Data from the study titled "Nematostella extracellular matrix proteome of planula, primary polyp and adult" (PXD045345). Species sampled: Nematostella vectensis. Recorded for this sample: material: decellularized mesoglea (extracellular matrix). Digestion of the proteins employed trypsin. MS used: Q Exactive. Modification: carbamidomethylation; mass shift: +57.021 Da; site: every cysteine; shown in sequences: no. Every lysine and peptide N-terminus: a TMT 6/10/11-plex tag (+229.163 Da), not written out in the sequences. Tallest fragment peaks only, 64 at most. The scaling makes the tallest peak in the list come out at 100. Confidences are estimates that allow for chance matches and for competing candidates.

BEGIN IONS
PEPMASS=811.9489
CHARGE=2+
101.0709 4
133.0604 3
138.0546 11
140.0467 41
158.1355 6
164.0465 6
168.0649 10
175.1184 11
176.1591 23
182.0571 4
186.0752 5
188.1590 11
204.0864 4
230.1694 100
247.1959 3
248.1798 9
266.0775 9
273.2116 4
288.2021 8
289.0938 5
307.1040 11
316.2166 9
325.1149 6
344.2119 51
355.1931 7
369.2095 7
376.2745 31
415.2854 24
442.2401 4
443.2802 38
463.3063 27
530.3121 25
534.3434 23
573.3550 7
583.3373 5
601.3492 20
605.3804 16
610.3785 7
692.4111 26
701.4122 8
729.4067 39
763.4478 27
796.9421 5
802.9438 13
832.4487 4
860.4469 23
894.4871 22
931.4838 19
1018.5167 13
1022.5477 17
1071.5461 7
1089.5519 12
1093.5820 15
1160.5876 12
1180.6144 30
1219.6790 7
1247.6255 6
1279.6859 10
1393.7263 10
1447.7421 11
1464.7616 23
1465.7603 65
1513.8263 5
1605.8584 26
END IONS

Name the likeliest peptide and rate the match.
NVSAQMASAASK
Chance of being right: 99%

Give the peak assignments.
101.0709	immonium Q
230.1694	intact tag
316.2166	a1
344.2119	b1
376.2745	y1
415.2854	a2
443.2802	b2
463.3063	y2
530.3121	b3
534.3434	y3
573.3550	a4
583.3373	b4-H2O
601.3492	b4
605.3804	y4
692.4111	y5
701.4122	a5
729.4067	b5
763.4478	y6
802.9438	precursor-H2O++
832.4487	a6
860.4469	b6
894.4871	y7
931.4838	b7
1018.5167	b8
1022.5477	y8
1071.5461	b9-H2O
1089.5519	b9
1093.5820	y9
1160.5876	b10
1180.6144	y10
1247.6255	b11
1279.6859	y11

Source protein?
RING-type domain-containing protein (NEMVEDRAFT_v1g138669, A7SZ22), residues 12 to 23.